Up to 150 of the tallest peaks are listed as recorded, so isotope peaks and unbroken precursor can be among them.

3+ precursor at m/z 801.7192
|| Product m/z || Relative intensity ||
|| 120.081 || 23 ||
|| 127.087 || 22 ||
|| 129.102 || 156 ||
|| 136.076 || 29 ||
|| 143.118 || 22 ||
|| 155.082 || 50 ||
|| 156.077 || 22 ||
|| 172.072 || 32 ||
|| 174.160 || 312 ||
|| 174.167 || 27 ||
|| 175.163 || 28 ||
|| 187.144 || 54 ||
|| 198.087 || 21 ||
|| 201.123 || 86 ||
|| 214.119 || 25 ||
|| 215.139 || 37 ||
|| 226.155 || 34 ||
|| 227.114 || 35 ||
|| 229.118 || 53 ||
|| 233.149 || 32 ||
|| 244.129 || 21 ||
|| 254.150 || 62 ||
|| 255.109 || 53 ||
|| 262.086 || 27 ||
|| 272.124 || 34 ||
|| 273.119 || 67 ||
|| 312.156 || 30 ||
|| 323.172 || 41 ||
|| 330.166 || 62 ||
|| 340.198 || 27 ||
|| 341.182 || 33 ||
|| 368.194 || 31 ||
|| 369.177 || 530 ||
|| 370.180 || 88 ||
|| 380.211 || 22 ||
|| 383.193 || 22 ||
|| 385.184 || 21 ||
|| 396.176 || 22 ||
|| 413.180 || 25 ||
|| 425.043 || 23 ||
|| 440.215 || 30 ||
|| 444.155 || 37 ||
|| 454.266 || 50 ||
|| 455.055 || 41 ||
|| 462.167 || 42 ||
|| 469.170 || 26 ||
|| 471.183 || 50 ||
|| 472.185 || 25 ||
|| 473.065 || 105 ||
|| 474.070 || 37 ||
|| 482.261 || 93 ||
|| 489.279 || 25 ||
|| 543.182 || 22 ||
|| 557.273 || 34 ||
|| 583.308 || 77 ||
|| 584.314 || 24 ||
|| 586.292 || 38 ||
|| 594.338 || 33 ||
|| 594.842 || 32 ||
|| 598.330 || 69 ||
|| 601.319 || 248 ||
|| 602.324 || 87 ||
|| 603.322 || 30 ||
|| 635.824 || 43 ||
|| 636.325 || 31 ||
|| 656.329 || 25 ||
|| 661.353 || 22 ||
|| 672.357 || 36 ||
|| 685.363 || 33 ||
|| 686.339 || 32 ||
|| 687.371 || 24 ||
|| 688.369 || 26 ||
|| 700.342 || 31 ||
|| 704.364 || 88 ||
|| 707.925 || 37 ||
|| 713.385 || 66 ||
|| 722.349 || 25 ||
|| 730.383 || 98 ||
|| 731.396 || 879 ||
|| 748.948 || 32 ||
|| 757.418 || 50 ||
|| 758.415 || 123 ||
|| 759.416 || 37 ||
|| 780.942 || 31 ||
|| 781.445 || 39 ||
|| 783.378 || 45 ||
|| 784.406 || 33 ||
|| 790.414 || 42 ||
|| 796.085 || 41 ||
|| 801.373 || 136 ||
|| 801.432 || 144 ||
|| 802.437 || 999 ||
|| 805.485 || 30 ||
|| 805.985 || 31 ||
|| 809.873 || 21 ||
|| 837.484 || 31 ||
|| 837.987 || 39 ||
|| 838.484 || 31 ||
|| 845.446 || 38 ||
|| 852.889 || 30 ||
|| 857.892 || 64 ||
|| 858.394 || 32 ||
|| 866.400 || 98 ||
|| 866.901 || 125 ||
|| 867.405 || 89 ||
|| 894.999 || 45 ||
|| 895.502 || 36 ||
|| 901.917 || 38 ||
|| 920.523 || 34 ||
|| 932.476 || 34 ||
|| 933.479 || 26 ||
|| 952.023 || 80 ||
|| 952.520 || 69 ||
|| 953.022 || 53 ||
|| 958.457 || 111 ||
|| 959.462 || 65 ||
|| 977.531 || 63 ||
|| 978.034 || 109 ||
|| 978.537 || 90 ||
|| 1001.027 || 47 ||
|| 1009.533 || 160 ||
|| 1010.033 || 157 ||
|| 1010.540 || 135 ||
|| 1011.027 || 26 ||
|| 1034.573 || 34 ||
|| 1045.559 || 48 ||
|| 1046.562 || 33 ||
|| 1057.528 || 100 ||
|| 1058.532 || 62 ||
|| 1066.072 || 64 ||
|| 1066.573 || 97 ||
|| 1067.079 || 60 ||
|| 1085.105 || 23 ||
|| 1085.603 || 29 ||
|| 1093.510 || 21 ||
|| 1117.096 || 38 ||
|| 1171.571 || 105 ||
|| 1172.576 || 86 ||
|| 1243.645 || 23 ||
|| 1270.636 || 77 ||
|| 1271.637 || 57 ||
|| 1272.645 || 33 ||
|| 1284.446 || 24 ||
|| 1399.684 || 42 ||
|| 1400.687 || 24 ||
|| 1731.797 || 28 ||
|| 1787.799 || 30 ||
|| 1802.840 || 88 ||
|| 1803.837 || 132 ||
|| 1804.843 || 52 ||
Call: DLRNVSTGDVNVEM[Oxidation]NAAPGVDLT [high, 99%]
Modified residues: oxidation on M14 | Molecular formula: C98H163N29O39S | Precursor error: -1.1 ppm | Share of listed intensity explained: 33% | Source protein: Keratin, type I cytoskeletal 10 (KRT10, P13645) | Observed mass: 2402.136 Da | Termini: one end was not made by the enzyme | Order not shown by the fragments: D1-L2, R3-V5, T7-D9, M14-A16, P18-D21, L22-T23
Fragment ions: 201.123 a2; 215.139 y2-18; 229.118 b2; 233.149 y2; 254.150 internal PGV; 272.124 internal GDV; 330.166 y3-18; 368.194 b3-17; 369.177 internal PGVD; 370.180 internal PGVD+i; 462.167 internal EM[Oxidation]NA; 482.261 internal PGVDL; 583.308 y6-18; 584.314 y6-18+i; 586.292 b11(2+); 598.330 b5; 601.319 y6; 602.324 y6+i; 603.322 y6+2i; 635.824 b12(2+); 636.325 b12(2+)+i; 672.357 y7; 685.363 b6; 700.342 b13(2+); 857.892 b16-17(2+); 858.394 b16-17(2+)+i; 866.400 b16(2+); 866.901 b16(2+)+i; 867.405 b16(2+)+2i; 901.917 b17(2+); 958.457 b9; 959.462 b9+i; 1057.528 b10; 1058.532 b10+i; 1171.571 b11; 1172.576 b11+i; 1270.636 b12; 1271.637 b12+i; 1272.645 b12+2i; 1399.684 b13; 1400.687 b13+i; 1731.797 b16; 1787.799 y18-18; 1802.840 b17; 1803.837 b17+i; 1804.843 b17+2i

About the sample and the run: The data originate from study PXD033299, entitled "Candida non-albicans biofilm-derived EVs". The biological source of the sample is Lodderomyces parapsilosis CDC317. Recorded for this sample: strain: CDC 317 (ATCC MYA-4646); material: biofilm-derived extracellular vesicles; medium: RPMI 1640; time: 48 h biofilm; setting: biofilm in roller bottles, 37 °C. The sample was digested using trypsin. Instrument of acquisition: Q Exactive.